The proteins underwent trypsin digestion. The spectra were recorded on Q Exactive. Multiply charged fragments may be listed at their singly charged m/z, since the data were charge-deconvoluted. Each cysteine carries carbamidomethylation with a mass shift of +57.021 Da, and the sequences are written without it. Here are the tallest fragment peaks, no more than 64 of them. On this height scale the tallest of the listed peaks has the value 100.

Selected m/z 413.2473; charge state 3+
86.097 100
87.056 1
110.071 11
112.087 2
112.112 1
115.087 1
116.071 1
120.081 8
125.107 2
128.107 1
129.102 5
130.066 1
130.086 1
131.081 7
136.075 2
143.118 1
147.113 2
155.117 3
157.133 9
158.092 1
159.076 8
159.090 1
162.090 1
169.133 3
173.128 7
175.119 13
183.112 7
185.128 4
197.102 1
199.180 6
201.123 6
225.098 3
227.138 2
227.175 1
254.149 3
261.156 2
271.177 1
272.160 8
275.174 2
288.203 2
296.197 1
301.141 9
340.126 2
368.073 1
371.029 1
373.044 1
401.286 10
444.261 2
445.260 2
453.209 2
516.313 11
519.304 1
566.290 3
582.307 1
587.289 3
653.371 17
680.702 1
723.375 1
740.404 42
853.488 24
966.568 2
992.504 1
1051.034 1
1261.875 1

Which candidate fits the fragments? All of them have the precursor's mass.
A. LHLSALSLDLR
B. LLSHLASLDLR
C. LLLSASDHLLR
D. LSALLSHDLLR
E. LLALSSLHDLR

Answer: D

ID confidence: almost certain, 99%
Assigned peaks:
* 86.097 = imm L/I
* 110.071 = imm H
* 112.087 = imm R-17
* 131.081 = int SA-28
* 157.133 = int AL-28
* 158.092 = y1-17
* 159.076 = int SA
* 173.128 = a2
* 175.119 = y1
* 183.112 = b2-18
* 185.128 = int AL
* 197.102 = int SH-28
* 199.180 = int LL-28
* 201.123 = b2
* 225.098 = int SH
* 227.175 = int LL
* 254.149 = b3-18
* 271.177 = y2-17
* 272.160 = b3
* 288.203 = y2
* 340.126 = int SHD
* 401.286 = y3
* 453.209 = int LSHD
* 516.313 = y4
* 519.304 = y9^2
* 653.371 = y5
* 723.375 = y6-17
* 740.404 = y6
* 853.488 = y7
* 966.568 = y8